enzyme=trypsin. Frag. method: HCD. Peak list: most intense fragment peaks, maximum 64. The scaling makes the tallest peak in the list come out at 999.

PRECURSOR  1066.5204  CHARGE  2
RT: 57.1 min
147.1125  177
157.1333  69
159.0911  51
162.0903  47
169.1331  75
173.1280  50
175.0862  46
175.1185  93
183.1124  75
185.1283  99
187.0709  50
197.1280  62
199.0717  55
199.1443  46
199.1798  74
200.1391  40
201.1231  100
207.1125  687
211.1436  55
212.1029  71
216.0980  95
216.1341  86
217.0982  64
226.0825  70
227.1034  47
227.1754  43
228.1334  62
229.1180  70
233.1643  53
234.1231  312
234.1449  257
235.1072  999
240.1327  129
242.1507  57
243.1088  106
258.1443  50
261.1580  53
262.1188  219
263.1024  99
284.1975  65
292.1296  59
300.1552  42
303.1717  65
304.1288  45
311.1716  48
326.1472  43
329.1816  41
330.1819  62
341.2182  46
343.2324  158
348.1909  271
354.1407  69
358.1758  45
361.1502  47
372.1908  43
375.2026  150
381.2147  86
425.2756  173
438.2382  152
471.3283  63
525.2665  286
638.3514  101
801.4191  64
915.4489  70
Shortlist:
- SFLLSGNQNQQNYLSGFSK | 99%
Formula: C94H142N26O31
Calculated monoisotopic mass: 2131.0334 Da
Mass error: -3.4 ppm
Bonds covered: 10 of 18
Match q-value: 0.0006
Neutral mass: 2131.026 Da
Specificity: one end was not made by the enzyme
Fragment annotation: 147.1125 -> y1, 173.1280 -> int LS-28, 183.1124 -> int LS-18, 199.1798 -> int LL-28, 201.1231 -> int LS, 207.1125 -> a2, 216.1341 -> y2-18, 217.0982 -> b2-18, 227.1754 -> int LL, 233.1643 -> int FL-28, 234.1449 -> y2, 235.1072 -> b2, 240.1327 -> int LSG-18, 243.1088 -> int NQ, 258.1443 -> int LSG, 261.1580 -> int FL, 292.1296 -> int SGF, 330.1819 -> b3-18, 348.1909 -> b3, 372.1908 -> int LSGN, 381.2147 -> y3, 438.2382 -> y4, 525.2665 -> y5, 638.3514 -> y6, 801.4191 -> y7, 915.4489 -> y8